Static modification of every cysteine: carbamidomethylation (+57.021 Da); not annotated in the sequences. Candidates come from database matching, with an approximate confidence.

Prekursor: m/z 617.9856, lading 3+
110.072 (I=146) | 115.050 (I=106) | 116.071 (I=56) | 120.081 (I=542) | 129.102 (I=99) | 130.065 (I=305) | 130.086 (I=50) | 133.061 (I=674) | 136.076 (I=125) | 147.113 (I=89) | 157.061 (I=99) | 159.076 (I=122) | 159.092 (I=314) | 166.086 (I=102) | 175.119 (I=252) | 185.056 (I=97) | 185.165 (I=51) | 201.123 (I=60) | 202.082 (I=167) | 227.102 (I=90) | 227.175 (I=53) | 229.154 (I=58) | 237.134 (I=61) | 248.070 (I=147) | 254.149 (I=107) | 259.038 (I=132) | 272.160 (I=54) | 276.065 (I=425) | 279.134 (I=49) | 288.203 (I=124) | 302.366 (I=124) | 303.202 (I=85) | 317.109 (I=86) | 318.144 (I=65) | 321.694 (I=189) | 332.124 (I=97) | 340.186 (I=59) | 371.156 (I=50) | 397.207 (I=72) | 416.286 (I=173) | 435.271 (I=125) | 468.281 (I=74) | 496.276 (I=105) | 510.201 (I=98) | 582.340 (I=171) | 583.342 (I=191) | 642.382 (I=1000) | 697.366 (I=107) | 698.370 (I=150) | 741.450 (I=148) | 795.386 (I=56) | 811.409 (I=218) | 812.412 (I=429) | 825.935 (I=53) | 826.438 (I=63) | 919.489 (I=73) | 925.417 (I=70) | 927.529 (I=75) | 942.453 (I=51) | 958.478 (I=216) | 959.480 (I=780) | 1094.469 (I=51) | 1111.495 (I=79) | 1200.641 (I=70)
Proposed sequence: SNDVVHSWWVPELGVK
Reliability: 0.99
Other contenders: none in contention
Formula: C86H126N22O24 | Precursor error: +1.9 ppm | Precursor neutral mass: 1850.935 Da | Stretches of unproven order: S1-N2, V4-H6, S7-W8, P11-E12, G14-V15
Annotation:
110.072 (I=146) [immonium H] | 115.050 (I=106) [unassigned] | 116.071 (I=56) [unassigned] | 120.081 (I=542) [unassigned] | 129.102 (I=99) [y1-H2O] | 130.065 (I=305) [unassigned] | 130.086 (I=50) [y1-NH3] | 133.061 (I=674) [unassigned] | 136.076 (I=125) [unassigned] | 147.113 (I=89) [y1] | 157.061 (I=99) [unassigned] | 159.076 (I=122) [unassigned] | 159.092 (I=314) [immonium W] | 166.086 (I=102) [unassigned] | 175.119 (I=252) [unassigned] | 185.056 (I=97) [b2-NH3] | 185.165 (I=51) [unassigned] | 201.123 (I=60) [unassigned] | 202.082 (I=167) [b2] | 227.102 (I=90) [unassigned] | 227.175 (I=53) [unassigned] | 229.154 (I=58) [y2-NH3] | 237.134 (I=61) [unassigned] | 248.070 (I=147) [unassigned] | 254.149 (I=107) [unassigned] | 259.038 (I=132) [unassigned] | 272.160 (I=54) [unassigned] | 276.065 (I=425) [unassigned] | 279.134 (I=49) [unassigned] | 288.203 (I=124) [unassigned] | 302.366 (I=124) [unassigned] | 303.202 (I=85) [y3] | 317.109 (I=86) [b3] | 318.144 (I=65) [b6-NH3^2] | 321.694 (I=189) [y6^2] | 332.124 (I=97) [unassigned] | 340.186 (I=59) [int. PEL] | 371.156 (I=50) [unassigned] | 397.207 (I=72) [int. PELG] | 416.286 (I=173) [y4] | 435.271 (I=125) [unassigned] | 468.281 (I=74) [unassigned] | 496.276 (I=105) [int. PELGV] | 510.201 (I=98) [unassigned] | 582.340 (I=171) [unassigned] | 583.342 (I=191) [unassigned] | 642.382 (I=1000) [y6] | 697.366 (I=107) [unassigned] | 698.370 (I=150) [unassigned] | 741.450 (I=148) [y7] | 795.386 (I=56) [unassigned] | 811.409 (I=218) [unassigned] | 812.412 (I=429) [unassigned] | 825.935 (I=53) [y14^2] | 826.438 (I=63) [y14^2 M+1] | 919.489 (I=73) [unassigned] | 925.417 (I=70) [b8] | 927.529 (I=75) [y8] | 942.453 (I=51) [unassigned] | 958.478 (I=216) [unassigned] | 959.480 (I=780) [unassigned] | 1094.469 (I=51) [b9-NH3] | 1111.495 (I=79) [b9] | 1200.641 (I=70) [y10]

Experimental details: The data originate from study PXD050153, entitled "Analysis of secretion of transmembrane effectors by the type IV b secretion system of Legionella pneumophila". Organism: Legionella pneumophila. The peptides come from proteins digested with trypsin. Fragmentation: HCD; instrument: Q Exactive.